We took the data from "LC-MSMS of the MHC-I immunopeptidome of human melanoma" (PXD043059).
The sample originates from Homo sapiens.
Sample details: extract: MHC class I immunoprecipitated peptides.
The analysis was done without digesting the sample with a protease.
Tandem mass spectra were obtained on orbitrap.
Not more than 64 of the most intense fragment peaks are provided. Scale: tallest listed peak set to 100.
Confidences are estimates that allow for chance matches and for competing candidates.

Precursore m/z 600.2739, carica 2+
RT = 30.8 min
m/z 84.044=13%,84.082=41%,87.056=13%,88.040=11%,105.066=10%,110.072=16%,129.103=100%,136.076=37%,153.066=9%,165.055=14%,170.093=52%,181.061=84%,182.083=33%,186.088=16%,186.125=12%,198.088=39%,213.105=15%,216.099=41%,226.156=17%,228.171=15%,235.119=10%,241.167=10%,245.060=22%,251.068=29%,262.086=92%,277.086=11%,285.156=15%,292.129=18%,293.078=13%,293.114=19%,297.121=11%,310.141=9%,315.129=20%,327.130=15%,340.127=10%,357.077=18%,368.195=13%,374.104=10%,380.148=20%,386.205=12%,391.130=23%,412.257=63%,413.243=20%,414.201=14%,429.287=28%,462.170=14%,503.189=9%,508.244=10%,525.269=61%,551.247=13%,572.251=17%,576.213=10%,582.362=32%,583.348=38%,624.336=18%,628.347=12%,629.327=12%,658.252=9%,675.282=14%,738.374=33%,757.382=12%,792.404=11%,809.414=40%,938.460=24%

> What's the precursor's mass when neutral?
1198.533 Da, calculated as (m/z − 1.00728) × 2.

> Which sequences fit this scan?
NM(+15.99)EANVKSQY, probability 0.99

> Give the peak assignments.
182.083 y(1), 310.141 y(2), 525.269 y(4), 624.336 y(5), 738.374 y(6), 809.414 y(7), 938.460 y(8), 262.086 b(2), 391.130 b(3), 462.170 b(4), 576.213 b(5), 675.282 b(6), 292.129 y(2)-H2O, 293.114 y(2)-NH3, 380.148 y(3)-NH3, 508.244 y(4)-NH3, 792.404 y(7)-NH3, 198.088 b(2)-CH4SO, 245.060 b(2)-NH3, 327.130 b(3)-CH4SO, 374.104 b(3)-NH3, 658.252 b(6)-NH3, 87.056 a(1), 285.156 ANV internal, 297.121 EAN-H2O internal, 315.129 EAN internal, 414.201 EANV internal, 84.044 imm(E-H2O), 84.082 imm(K-NH3), 136.076 imm(Y)

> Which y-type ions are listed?
y1, y2, y4, y5, y6, y7 and y8.

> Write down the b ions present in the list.
b2, b3, b4, b5 and b6.

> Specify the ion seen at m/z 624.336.
m/z 624.336 is due to y(5), that is, the last 5 residues (VKSQY), charge 1+.

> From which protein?
Cyclin-T1 (CCNT1, O60563), residues 409 to 418.